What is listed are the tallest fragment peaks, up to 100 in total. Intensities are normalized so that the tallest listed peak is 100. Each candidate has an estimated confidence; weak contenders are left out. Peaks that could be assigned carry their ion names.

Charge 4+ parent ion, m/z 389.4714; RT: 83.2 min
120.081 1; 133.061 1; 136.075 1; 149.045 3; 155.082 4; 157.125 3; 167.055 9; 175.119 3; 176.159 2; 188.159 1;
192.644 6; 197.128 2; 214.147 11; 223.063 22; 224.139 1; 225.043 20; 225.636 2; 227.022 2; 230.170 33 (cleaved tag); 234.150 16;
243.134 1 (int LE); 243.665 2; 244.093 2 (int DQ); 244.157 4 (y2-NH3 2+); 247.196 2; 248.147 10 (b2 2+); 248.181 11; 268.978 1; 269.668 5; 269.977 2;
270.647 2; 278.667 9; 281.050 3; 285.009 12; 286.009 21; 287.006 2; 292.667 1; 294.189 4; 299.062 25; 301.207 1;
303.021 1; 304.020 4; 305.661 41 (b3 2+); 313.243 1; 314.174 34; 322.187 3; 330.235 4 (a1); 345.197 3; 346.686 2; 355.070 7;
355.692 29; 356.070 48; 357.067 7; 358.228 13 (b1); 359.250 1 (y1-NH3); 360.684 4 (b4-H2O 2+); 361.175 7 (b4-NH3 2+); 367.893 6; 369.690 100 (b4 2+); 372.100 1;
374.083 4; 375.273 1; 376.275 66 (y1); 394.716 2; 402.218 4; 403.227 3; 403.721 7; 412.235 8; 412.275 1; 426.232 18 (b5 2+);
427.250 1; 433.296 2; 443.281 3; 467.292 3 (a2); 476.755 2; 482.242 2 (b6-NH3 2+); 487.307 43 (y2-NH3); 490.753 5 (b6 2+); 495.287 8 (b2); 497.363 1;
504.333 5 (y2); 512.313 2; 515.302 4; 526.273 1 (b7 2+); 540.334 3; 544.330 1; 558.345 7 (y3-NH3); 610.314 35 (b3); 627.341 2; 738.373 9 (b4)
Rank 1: [+229.1629]-QHDQLEAQK[+229.1629] (near certain)
PTMs: a TMT 6/10/11-plex tag on the N-terminus and a TMT 6/10/11-plex tag on K9; Elemental formula: C61[13C]8H113N17[15N]2O21; Mass error: -0.2 ppm; Explained intensity: 51%; Cleavages seen: 8 of 8; Source protein: Nucleobindin-2 (NUCB2, P80303); Taxon: Homo sapiens; Order not fixed by the main ion series: none

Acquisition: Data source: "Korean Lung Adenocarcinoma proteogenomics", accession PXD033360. The sample comes from Homo sapiens. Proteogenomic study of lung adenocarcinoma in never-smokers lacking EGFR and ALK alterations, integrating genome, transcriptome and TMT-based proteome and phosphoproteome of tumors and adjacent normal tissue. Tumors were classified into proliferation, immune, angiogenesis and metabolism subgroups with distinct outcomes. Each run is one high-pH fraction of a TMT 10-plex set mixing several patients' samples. Experimental condition: material: lung tissue; clinical group: never-smoker lung adenocarcinoma without EGFR or ALK alteration; extract: tryptic peptides, high-pH reversed-phase fraction, global proteome; fraction: 22. The proteins underwent trypsin digestion. For these measurements the instrument was Q Exactive and fragmentation was done by HCD.